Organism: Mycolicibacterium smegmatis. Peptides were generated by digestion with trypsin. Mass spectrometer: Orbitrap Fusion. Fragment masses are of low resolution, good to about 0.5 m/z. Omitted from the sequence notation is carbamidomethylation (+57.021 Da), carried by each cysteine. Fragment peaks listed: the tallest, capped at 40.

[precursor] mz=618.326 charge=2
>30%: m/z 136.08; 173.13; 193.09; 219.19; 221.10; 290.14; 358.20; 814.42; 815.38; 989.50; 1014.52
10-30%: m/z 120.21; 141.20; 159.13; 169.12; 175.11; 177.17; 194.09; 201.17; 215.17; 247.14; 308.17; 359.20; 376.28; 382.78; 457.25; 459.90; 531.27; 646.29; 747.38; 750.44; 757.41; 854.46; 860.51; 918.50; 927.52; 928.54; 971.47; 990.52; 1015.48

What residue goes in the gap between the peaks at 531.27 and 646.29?
The gap comes to 115.02. The residue that fits is aspartate (D), residue mass 115.03.

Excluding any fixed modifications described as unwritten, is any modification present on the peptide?
Modifications to report: none.

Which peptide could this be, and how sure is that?
  FVELTDAVWR: 99%

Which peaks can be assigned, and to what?
175.11 is y1, 531.27 is y4, 646.29 is y5, 747.38 is y6, 860.51 is y7, 989.50 is y8, 247.14 is b2, 376.28 is b3, 971.47 is y8-H2O, 358.20 is b3-H2O, 219.19 is a2, 159.13 is imm. W, 359.20 is b3-H2O isotope, 990.52 is y8 isotope

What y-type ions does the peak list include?
y1, y4, y5, y6, y7 and y8.

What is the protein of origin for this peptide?
Histidinol-phosphatase (MSMEG_2083, A0QU56), residues 174 to 183.

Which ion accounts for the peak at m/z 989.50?
Ion: y8. m/z: 989.50. Corresponds to the last 8 residues (ELTDAVWR), charge 1+.

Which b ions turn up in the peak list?
b2 and b3.